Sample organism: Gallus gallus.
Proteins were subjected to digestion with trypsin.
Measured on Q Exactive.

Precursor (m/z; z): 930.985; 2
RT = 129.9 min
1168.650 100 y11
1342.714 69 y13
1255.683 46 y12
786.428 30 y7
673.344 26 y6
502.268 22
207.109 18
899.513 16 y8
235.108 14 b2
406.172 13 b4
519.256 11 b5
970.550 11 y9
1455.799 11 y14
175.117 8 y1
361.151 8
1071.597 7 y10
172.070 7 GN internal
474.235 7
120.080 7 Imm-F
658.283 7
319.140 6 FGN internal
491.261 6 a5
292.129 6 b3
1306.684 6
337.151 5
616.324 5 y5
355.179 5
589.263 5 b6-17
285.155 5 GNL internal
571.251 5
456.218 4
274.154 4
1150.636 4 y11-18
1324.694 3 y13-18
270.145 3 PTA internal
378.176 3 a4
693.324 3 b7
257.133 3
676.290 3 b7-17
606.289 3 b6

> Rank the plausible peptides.
* SFGNLSSPTAILGNPMVR | firm

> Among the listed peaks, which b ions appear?
b2, b3, b4, b5, b6 and b7.